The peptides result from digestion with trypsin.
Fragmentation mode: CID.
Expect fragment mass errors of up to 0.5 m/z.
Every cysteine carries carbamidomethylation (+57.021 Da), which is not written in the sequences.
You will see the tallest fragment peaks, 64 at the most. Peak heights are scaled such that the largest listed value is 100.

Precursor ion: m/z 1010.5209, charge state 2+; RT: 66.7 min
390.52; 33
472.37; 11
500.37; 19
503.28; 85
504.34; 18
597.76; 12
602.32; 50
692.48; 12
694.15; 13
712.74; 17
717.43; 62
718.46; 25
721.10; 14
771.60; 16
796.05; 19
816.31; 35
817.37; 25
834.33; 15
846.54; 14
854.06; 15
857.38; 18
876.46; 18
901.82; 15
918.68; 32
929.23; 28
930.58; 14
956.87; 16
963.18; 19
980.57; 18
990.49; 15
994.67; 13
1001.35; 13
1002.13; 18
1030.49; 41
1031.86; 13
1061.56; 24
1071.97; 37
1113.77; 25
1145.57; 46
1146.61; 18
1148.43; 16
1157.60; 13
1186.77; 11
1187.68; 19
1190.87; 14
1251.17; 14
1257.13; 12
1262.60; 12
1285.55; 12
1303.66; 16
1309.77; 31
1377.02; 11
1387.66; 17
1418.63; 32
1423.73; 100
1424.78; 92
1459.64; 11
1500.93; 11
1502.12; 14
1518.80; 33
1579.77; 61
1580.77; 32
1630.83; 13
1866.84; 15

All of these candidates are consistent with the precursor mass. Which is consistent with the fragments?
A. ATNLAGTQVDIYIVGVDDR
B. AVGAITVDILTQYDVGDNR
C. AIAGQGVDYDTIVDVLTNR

The peptide is AIAGQGVDYDTIVDVLTNR (C). Count the b and y ions that match: 2 for A, 0 for B and 18 for C.

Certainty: 99%
Peak assignments: y3 +TNR at 390.52, y4 +L at 503.28, y5 +V at 602.32, y6 +D at 717.43, y7 +V at 816.31, y9 +TI at 1030.49, y10 +D at 1145.57, y12 +DY at 1423.73, y14 +GV at 1579.77, y17^2 +AGQ at 918.68, b10 at 990.49, b13 +TIV at 1303.66, b14 +D at 1418.63, b16 +VL at 1630.83, b8-H2O at 694.15, b9-H2O at 857.38, b13-H2O at 1285.55, p-H2O^2 at 1001.35, y4 M+1 at 504.34, y6 M+1 at 718.46, y10 M+1 at 1146.61, y12 M+1 at 1424.78, y14 M+1 at 1580.77